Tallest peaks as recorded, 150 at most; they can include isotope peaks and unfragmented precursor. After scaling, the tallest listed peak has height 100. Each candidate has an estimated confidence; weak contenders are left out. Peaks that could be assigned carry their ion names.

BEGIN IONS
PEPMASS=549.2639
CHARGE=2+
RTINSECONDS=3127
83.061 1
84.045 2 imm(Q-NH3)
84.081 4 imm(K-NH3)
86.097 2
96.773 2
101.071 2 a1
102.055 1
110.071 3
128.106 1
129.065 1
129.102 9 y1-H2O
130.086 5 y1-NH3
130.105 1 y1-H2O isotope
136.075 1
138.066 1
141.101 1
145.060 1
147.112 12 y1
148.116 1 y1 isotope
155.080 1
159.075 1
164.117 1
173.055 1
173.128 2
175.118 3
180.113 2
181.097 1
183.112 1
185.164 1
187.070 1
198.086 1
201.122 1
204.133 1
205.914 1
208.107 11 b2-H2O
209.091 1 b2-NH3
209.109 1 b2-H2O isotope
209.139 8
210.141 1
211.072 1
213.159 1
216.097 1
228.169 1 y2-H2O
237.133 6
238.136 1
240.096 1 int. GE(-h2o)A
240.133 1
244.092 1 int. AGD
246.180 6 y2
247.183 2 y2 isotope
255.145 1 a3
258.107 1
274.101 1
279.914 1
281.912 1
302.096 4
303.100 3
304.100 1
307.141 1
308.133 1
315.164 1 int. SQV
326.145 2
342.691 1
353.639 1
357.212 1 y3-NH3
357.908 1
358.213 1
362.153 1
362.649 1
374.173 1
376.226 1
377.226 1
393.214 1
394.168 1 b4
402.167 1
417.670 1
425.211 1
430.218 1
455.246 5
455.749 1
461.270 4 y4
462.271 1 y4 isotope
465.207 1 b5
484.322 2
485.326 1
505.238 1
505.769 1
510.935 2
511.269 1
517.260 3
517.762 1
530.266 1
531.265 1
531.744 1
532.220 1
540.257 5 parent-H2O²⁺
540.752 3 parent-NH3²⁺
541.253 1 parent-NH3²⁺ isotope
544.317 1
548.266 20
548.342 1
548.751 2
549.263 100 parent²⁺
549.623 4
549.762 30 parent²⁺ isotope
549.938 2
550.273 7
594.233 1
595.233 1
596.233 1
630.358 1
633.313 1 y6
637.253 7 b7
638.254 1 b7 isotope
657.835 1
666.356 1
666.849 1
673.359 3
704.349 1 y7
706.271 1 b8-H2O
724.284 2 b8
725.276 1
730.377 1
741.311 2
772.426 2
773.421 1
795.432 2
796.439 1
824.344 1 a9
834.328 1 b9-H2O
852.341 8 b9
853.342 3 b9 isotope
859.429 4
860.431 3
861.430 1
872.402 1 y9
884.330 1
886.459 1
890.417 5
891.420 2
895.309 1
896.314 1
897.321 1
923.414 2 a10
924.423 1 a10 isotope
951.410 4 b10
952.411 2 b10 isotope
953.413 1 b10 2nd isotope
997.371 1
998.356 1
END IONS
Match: QPGE(-h2o)AGDSQVK
Match probability: 0.45
Competing matches: something else 0.55
Measured neutral mass: 1096.513 Da

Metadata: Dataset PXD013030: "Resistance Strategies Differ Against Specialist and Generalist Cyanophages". Recorded for this sample: organism: Synechococcus; treatment: cyanophage infection. The proteins underwent trypsin digestion. Instrument: Q Exactive, HCD.